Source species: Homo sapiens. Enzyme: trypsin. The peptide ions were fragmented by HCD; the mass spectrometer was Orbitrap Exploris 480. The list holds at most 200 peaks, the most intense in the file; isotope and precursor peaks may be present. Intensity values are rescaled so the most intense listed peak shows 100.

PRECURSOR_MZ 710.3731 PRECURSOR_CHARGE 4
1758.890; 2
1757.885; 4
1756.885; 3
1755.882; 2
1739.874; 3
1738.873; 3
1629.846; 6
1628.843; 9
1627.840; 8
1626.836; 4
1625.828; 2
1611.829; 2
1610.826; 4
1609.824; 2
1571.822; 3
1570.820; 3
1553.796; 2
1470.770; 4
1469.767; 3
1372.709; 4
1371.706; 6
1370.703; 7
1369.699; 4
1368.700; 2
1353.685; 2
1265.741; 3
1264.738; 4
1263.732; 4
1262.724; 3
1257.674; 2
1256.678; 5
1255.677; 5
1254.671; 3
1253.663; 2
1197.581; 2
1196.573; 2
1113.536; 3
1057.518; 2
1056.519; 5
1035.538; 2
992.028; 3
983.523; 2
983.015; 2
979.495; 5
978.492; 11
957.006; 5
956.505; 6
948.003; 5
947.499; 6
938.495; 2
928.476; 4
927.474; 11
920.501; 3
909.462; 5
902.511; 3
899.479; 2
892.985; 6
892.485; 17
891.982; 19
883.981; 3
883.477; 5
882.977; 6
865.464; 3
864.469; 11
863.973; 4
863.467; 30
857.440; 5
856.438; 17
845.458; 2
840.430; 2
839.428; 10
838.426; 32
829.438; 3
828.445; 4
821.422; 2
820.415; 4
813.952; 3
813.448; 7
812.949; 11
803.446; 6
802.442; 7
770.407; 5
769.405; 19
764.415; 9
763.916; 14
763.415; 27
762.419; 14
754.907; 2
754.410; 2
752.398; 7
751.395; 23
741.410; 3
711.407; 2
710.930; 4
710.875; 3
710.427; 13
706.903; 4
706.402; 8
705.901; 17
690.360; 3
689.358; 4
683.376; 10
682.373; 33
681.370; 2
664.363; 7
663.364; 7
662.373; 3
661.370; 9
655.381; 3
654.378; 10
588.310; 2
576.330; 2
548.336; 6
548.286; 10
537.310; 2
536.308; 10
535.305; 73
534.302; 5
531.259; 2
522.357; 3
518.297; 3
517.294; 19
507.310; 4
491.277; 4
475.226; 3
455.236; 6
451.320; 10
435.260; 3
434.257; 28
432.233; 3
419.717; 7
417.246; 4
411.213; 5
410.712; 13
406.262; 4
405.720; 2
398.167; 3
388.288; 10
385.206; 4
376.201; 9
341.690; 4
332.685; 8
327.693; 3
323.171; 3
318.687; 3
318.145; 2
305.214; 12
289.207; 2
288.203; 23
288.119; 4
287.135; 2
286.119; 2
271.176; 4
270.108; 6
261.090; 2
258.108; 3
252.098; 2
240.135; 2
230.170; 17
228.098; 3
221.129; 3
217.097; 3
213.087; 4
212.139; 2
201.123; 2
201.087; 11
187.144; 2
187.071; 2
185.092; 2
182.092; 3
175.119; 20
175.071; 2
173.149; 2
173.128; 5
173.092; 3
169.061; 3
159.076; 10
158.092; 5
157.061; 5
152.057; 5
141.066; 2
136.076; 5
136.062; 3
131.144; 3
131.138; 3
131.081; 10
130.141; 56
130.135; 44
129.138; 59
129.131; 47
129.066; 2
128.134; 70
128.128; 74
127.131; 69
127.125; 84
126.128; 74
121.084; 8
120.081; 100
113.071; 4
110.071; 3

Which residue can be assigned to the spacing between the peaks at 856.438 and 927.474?
Taking the difference yields 71.036, in agreement with alanine (A), residue mass 71.037.

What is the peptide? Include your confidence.
#1 (+304.21)-ETFSSAEGTVDK(+304.21)DTTIMELR [99%]

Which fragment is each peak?
120.081	imm F
121.084	imm F M+1
126.128	reporter
127.125	reporter
127.131	reporter
128.128	reporter
128.134	reporter
129.131	reporter
129.138	reporter
130.135	reporter
130.141	reporter
131.081	internal SA-CO
131.138	reporter
131.144	reporter
141.066	internal SA-H2O
157.061	internal SS-H2O
158.092	y1-NH3
159.076	internal SA
169.061	internal EG-H2O
173.092	internal AE-CO
173.128	internal TV-CO
175.071	internal SS
175.119	y1
187.071	internal EG
201.087	internal AE
201.123	internal TV
258.108	internal AEG
261.090	internal ME
270.108	internal SAE-H2O
271.176	y2-NH3
288.119	internal SAE
288.203	y2
289.207	y2 M+1
305.214	whole tag
406.262	a1
417.246	y3
432.233	y7 2+
434.257	b1
435.260	b1 M+1
475.226	internal TIME
507.310	a2
517.294	b2-H2O
518.297	b2-H2O M+1
531.259	y4-NH3
535.305	b2
536.308	b2 M+1
537.310	b2 M+2
548.286	y4
548.336	internal DK(+304.21)
654.378	a3
655.381	a3 M+1
661.370	y5
662.373	y5 M+1
663.364	internal DK(+304.21)D
682.373	b3
683.376	b3 M+1
705.901	y9 2+
706.402	y9 2+ M+1
706.903	y9 2+ M+2
741.410	a4
751.395	b4-H2O
752.398	b4-H2O M+1
754.410	y10-H2O 2+
754.907	y10-H2O 2+ M+1
762.419	y6
763.415	y10 2+
763.916	y10 2+ M+1
764.415	internal DK(+304.21)DT
769.405	b4
770.407	b4 M+1
812.949	y11 2+
813.448	y11 2+ M+1
813.952	y11 2+ M+2
828.445	a5
838.426	b5-H2O
839.428	b5-H2O M+1
840.430	b5-H2O M+2
845.458	y7-H2O
856.438	b5
857.440	b5 M+1
863.467	y7
864.469	y7 M+1
882.977	y13-H2O 2+
883.477	y13-H2O 2+ M+1
883.981	y13-H2O 2+ M+2
891.982	y13 2+
892.485	y13 2+ M+1
892.985	y13 2+ M+2
899.479	a6
909.462	b6-H2O
927.474	b6
928.476	b6 M+1
947.499	y14-H2O 2+
948.003	y14-H2O 2+ M+1
956.505	y14 2+
957.006	y14 2+ M+1
978.492	y8
979.495	y8 M+1
983.015	y15-H2O 2+
983.523	y15-H2O 2+ M+1
992.028	y15 2+
1035.538	y16 2+
1056.519	b7
1057.518	b7 M+1
1113.536	b8
1196.573	b9-H2O
1197.581	b9-H2O M+1

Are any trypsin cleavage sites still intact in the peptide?
The sequence shows 1: after K12.

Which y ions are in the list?
y1, y2, y3, y4, y5, y6, y7, y8, y9, y10, y11, y13, y14, y15 and y16.